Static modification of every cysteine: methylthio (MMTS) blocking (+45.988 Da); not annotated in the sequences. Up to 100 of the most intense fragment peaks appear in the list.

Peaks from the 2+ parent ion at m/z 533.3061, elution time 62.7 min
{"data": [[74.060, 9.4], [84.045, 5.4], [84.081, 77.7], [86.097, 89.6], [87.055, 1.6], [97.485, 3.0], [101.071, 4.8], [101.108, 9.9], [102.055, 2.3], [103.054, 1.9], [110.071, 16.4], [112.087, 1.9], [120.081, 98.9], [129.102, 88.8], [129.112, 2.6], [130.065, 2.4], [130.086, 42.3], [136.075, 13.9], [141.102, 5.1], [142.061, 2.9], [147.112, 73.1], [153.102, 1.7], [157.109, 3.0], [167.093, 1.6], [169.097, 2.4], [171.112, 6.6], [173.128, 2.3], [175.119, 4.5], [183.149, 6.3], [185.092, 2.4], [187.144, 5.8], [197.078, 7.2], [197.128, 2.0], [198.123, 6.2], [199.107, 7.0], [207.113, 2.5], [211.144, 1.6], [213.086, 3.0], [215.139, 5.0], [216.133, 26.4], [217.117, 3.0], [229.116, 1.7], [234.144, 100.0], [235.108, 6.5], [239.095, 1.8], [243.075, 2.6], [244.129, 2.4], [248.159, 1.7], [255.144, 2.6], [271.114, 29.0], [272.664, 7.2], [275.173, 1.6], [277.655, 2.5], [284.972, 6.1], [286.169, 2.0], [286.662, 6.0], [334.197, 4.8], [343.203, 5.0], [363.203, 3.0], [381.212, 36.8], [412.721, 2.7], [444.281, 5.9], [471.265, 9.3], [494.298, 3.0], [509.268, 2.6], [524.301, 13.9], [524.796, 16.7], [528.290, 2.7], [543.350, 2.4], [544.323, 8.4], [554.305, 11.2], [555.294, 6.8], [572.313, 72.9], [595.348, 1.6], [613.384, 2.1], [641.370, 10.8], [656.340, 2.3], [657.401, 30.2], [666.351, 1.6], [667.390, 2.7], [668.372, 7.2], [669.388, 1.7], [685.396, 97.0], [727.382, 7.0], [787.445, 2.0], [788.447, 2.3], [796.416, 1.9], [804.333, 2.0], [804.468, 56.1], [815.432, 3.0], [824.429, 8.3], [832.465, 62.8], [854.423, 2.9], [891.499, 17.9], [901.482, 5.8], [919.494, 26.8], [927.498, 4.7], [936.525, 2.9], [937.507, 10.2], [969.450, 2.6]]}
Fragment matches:
147.112,y1
234.144,y2
381.212,y3
494.298,y4
595.348,y5
796.416,y7
471.265,b4
572.313,b5
286.662,b5++
685.396,b6
343.203,b6++
832.465,b7
919.494,b8
129.102,y1-H2O
130.086,y1-NH3
216.133,y2-H2O
217.117,y2-NH3
363.203,y3-H2O
891.499,y8-H2O
554.305,b5-H2O
277.655,b5-H2O++
667.390,b6-H2O
668.372,b6-NH3
334.197,b6-H2O++
815.432,b7-NH3
901.482,b8-H2O
129.112,a1
657.401,a6
804.468,a7
524.301,precursor-H2O++
524.796,precursor-NH3++
187.144,internal-TL-CO
197.128,internal-TL-H2O
207.113,internal-FS-CO
215.139,internal-TL
235.108,internal-FS
74.060,imm T
84.081,imm K-NH3
86.097,imm L/I
87.055,imm N
101.108,imm K
112.087,imm R-NH3
120.081,imm F
Candidates, best first:
- RISNTLFSK [99%]
Modifications: none | Elemental formula: C47H80N14O14 | Mass error: -0.2 ppm | Protein match: Protein ECM21 (ECM21, P38167) | Neutral mass: 1064.598 Da | Residues the ladder does not order: R1-I2, S3-N4

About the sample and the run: Organism(s): Saccharomyces cerevisiae. Conditions of this sample: material: whole cell lysate, affinity pulldown eluate; medium: YPD; time: mid-exponential phase. The proteins were cleaved with trypsin. The mass spectrometer used for acquisition was Q Exactive.